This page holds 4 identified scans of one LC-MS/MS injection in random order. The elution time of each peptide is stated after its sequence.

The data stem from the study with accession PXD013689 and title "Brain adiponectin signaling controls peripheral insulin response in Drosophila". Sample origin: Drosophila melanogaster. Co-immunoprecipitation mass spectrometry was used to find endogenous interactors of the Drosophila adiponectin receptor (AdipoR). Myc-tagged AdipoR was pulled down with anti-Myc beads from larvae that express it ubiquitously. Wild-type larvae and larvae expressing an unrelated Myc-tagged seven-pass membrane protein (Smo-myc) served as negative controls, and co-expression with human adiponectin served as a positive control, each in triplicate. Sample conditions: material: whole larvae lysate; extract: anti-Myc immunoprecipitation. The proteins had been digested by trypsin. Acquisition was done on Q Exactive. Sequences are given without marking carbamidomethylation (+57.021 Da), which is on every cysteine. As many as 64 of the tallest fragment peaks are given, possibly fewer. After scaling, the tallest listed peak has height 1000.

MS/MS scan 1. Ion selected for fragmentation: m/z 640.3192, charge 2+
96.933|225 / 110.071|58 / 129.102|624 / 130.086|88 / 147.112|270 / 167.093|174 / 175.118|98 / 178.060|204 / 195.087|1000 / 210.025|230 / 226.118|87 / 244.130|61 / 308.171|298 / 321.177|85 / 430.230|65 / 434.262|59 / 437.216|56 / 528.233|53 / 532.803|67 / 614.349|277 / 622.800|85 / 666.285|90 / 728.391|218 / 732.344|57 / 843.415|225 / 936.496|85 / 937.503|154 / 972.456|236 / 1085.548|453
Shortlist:
1. GHLEN[Deamidated]NPQLEK (95%)
Identified fragments: 110.071 [imm(H)], 129.102 [y1-H2O+], 130.086 [y1-NH3+], 147.112 [y1+], 167.093 [a2+], 195.087 [b2+], 226.118 [internal PQ], 308.171 [b3+], 437.216 [b4+], 614.349 [y5+], 666.285 [b6+], 728.391 [y6+], 843.415 [y7+], 972.456 [y8+], 1085.548 [y9+]
Eluted at 43.4 min

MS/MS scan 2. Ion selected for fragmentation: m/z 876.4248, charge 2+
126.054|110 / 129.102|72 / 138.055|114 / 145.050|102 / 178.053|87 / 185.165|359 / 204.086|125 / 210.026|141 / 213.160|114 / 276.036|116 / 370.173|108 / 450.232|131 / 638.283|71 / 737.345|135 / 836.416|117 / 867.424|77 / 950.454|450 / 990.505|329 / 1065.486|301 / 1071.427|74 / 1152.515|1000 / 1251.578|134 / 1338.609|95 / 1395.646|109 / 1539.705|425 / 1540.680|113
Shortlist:
1. VISGGSVSN[Deamidated]NVTGETSSR (95%)
Identified fragments: 185.165 [a2+], 213.160 [b2+], 450.232 [y4+], 737.345 [y7+], 836.416 [y8+], 867.424 [precursor-H2O++], 950.454 [y9+], 1065.486 [y10+], 1152.515 [y11+], 1251.578 [y12+], 1338.609 [y13+], 1395.646 [y14+], 1539.705 [y16+]
Eluted at 59.1 min

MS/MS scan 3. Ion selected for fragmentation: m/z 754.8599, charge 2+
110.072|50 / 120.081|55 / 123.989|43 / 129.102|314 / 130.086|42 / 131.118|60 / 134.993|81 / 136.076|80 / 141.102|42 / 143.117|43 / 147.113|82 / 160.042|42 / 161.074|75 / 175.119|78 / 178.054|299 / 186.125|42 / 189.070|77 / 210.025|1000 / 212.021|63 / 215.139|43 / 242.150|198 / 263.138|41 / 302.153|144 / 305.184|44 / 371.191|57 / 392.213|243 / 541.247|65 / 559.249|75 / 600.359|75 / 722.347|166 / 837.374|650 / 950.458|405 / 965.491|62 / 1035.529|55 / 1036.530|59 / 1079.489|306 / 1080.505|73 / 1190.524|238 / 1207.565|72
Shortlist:
1. GMIQEIN[Deamidated]GCISTGK (99%)
Identified fragments: 129.102 [y1-H2O+], 130.086 [y1-NH3+], 147.113 [y1+], 161.074 [a2+], 186.125 [y2-H2O+], 189.070 [b2+], 242.150 [internal IQ], 302.153 [b3+], 305.184 [y3+], 371.191 [internal IQE], 392.213 [y4+], 541.247 [b5-H2O+], 559.249 [b5+], 722.347 [y7+], 837.374 [y8+], 950.458 [y9+], 1079.489 [y10+], 1190.524 [y11-NH3+], 1207.565 [y11+]
Eluted at 91.4 min

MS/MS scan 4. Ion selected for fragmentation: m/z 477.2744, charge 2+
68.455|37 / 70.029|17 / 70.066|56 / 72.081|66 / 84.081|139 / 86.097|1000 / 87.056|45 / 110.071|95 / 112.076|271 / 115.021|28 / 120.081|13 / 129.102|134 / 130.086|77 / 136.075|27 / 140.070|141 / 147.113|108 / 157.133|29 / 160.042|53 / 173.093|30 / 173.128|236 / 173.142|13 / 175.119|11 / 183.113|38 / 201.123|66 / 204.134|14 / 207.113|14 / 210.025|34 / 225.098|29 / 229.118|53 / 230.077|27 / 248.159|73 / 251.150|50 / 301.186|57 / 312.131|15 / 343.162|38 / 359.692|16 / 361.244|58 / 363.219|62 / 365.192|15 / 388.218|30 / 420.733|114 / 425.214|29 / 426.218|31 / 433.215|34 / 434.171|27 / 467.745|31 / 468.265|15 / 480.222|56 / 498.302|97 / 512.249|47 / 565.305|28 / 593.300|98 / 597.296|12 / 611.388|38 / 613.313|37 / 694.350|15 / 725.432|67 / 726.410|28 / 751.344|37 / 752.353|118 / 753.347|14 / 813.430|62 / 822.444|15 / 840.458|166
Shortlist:
1. LN[Deamidated]NLHLTK (99%)
Identified fragments: 84.081 [imm(K-NH3)], 86.097 [imm(L/I)], 87.056 [imm(N)], 110.071 [imm(H)], 129.102 [y1-H2O+], 130.086 [y1-NH3+], 147.113 [y1+], 201.123 [a2+], 229.118 [b2+], 230.077 [internal N[Deamidated]N], 248.159 [y2+], 251.150 [internal LH], 343.162 [b3+], 361.244 [y3+], 363.219 [y6++], 365.192 [internal NLH], 420.733 [y7++], 468.265 [precursor-H2O++], 480.222 [internal N[Deamidated]NLH], 498.302 [y4+], 565.305 [a5+], 593.300 [b5+], 611.388 [y5+], 725.432 [y6+], 822.444 [y7-H2O+], 840.458 [y7+]
Eluted at 53.7 min